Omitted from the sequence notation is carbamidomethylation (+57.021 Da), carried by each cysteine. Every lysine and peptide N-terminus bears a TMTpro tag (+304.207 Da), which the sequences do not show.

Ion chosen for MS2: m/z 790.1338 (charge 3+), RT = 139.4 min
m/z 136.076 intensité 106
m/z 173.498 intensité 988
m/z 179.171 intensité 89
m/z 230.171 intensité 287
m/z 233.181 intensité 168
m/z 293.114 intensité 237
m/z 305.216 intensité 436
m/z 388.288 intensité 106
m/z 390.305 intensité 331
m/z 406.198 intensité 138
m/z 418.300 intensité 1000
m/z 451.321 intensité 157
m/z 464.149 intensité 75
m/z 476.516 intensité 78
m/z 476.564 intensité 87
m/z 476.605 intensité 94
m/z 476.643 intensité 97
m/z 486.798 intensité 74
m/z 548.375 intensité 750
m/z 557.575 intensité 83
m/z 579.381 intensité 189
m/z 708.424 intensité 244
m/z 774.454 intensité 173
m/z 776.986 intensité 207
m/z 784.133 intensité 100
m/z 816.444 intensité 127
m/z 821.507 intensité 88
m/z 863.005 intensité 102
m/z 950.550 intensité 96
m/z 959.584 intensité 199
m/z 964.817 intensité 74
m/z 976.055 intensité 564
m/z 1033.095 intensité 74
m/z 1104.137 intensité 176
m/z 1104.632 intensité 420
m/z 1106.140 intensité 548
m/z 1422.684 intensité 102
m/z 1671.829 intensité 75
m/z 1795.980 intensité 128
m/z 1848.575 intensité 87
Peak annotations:
m/z 451.321: y1
m/z 579.381: y2
m/z 708.424: y3
m/z 821.507: y4
m/z 950.550: y5
m/z 776.986: y8++
m/z 863.005: y10++
m/z 976.055: y12++
m/z 418.300: b1
m/z 816.444: b5
m/z 774.454: b9++
m/z 390.305: a1
m/z 784.133: parent-H2O+++
m/z 305.216: tag ion
Sequences that fit: {"LPEGDLGKEIEQK": "confident, 99%"}
PTMs: only the fixed ones
Calculated mass: 2367.3831 Da
Error: -1.5 ppm
Matched intensity: 42%
From protein: Eukaryotic translation initiation factor 5A-1 (Eif5a, P63242)
Location: 114-126
Organism: Mus musculus
Order not fixed by the main ion series: P2-E3, G4-D5, L6-K8

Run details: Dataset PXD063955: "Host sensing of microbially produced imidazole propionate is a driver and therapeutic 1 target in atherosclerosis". The analysed material came from Mus musculus. The digestion used trypsin. Note that the data were acquired on Orbitrap Fusion with HCD fragmentation.